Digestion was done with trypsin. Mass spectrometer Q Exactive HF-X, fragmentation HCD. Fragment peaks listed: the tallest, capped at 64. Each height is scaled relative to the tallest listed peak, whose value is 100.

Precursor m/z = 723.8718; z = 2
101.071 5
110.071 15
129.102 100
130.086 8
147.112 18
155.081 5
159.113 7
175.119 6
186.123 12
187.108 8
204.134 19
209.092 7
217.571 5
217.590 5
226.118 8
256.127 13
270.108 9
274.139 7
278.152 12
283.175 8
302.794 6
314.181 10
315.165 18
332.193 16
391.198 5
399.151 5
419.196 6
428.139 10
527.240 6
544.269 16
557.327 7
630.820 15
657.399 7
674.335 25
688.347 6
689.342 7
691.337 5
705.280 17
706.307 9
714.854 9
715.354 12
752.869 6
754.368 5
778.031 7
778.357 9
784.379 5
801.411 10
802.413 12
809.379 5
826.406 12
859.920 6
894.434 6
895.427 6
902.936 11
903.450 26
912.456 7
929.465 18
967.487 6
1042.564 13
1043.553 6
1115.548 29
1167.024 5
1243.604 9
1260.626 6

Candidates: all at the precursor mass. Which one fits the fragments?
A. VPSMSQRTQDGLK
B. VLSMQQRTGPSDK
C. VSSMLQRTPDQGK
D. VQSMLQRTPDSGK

Answer: C

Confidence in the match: 99%
Fragment annotation:
147.112,y1+
204.134,y2+
332.193,y3+
544.269,y5+
801.411,y7+
929.465,y8+
1042.564,y9+
1260.626,y11+
630.820,y11++
674.335,y12++
187.108,b2+
274.139,b3+
802.413,b7+
1115.548,b10+
1243.604,b11+
129.102,y1-H2O+
130.086,y1-NH3+
186.123,y2-H2O+
314.181,y3-H2O+
315.165,y3-NH3+
527.240,y5-NH3+
912.456,y8-NH3+
256.127,b3-H2O+
159.113,a2+
714.854,prec-H2O++
715.354,prec-NH3++
419.196,internal-SSML
101.071,Imm-Q